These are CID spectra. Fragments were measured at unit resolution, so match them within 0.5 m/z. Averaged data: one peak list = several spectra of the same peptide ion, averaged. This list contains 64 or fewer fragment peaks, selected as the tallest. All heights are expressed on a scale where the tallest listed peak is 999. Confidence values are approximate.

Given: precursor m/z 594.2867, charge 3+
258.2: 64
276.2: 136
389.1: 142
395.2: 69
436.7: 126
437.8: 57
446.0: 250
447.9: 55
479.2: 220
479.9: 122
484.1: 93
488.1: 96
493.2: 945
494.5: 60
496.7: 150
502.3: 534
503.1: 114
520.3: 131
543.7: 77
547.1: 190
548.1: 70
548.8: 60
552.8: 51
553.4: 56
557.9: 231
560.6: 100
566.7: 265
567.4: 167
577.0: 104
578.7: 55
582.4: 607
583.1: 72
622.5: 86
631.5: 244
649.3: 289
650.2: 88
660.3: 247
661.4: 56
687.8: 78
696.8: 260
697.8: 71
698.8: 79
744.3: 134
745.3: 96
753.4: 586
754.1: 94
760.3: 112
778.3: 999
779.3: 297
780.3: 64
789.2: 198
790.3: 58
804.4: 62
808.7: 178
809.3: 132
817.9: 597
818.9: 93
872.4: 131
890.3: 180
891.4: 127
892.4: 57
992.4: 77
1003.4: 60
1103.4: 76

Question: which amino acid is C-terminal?
Lysine, written K.

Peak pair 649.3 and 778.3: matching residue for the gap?
Peak-to-peak difference 129.0; matches glutamate (E), residue mass 129.0.

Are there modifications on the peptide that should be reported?
Yes. Modification list: carbamidomethylation on C3.

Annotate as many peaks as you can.
276.2 y2 +EK | 389.1 y3 +L | 520.3 y4 +M | 649.3 y5 +E | 778.3 y6 +E | 992.4 y8 +TL | 496.7 y8++ | 547.1 b4 | 660.3 b5 +L | 789.2 b6 +E | 395.2 b6++ | 890.3 b7 +T | 1003.4 b8 +L | 502.3 b8++ | 566.7 b9++ +E | 631.5 b10++ +E | 696.8 b11++ +M | 753.4 b12++ +L | 817.9 b13++ +E | 760.3 y6-H2O | 1103.4 y9-H2O | 436.7 b7-H2O++ | 493.2 b8-H2O++ | 557.9 b9-H2O++ | 687.8 b11-H2O++ | 744.3 b12-H2O++ | 548.1 b4 isotope | 650.2 y5 isotope | 661.4 b5 isotope | 779.3 y6 isotope | 790.3 b6 isotope

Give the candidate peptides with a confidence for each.
REC(cam)TLETLEEMLEK
Reliability: 99%
Other contenders: none close